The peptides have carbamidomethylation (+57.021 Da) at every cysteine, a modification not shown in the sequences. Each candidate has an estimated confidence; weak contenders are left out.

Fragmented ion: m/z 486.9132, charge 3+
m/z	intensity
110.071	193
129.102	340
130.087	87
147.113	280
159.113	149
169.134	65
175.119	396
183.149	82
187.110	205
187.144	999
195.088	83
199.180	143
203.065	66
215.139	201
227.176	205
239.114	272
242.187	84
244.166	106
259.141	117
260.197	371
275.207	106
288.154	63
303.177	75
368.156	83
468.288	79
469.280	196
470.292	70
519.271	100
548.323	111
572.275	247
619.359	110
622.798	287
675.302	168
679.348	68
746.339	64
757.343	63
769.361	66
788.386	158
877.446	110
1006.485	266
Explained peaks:
| m/z | ion |
|---|---|
| 147.113 | y1 +K |
| 275.207 | y2 +K |
| 548.323 | y4 +CL |
| 619.359 | y5 +A |
| 877.446 | y7 +EE |
| 1006.485 | y8 +E |
| 572.275 | y9^2+ +H |
| 622.798 | y10^2+ +T |
| 679.348 | y11^2+ +L |
| 215.139 | b2 +TL |
| 129.102 | y1-18 |
| 130.087 | y1-17 |
| 187.144 | a2 |
| 239.114 | TH internal |
| 242.187 | LK internal |
| 368.156 | THE internal |
| 110.071 | imm(H) |
First choice: TLTHEEEACLKK [0.99]
Elemental formula: C61H103N17O22S; Calculated monoisotopic mass: 1457.7184 Da; Error: -0.5 ppm; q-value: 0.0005; Neutral mass: 1457.718 Da; Peptide ends: one end was not made by the enzyme; Residues the ladder does not order: C9-L10

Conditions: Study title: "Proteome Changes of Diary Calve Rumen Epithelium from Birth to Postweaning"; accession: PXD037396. Derived from Bos taurus. Sample details: strain: Holstein; material: rumen epithelium. Peptides were generated by digestion with trypsin. Instrument used: Q Exactive HF. Fragmentation used: HCD.